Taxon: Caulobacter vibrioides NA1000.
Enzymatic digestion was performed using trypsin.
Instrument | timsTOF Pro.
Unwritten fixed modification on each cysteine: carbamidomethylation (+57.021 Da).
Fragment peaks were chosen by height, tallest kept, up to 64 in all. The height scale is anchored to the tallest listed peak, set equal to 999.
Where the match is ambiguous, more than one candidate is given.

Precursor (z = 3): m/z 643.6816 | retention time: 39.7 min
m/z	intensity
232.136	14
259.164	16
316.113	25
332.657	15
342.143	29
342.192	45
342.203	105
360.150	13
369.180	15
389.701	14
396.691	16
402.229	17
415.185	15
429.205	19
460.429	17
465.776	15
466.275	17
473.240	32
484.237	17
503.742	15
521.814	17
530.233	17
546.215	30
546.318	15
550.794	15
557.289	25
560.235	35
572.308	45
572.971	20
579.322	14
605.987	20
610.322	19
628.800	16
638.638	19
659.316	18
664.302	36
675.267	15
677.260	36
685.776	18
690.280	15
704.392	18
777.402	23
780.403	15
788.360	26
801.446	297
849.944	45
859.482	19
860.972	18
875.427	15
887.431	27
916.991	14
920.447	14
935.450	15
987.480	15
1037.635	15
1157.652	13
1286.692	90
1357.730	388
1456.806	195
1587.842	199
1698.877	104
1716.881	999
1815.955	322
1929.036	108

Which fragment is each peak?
[(704.392, "y6"), (801.446, "y7"), (521.814, "y9++"), (1157.652, "y10"), (579.322, "y10++"), (1286.692, "y11"), (1357.730, "y12"), (1456.806, "y13"), (1587.842, "y14"), (1716.881, "y15"), (1815.955, "y16"), (605.987, "y16+++"), (342.203, "b3"), (473.240, "b4"), (572.308, "b5"), (887.431, "b8"), (1698.877, "y15-H2O"), (849.944, "y15-H2O++"), (1929.036, "precursor"), (316.113, "int(AED)")]

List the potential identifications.
IVEMVAEDLKPSDILTR (very strong, 99%)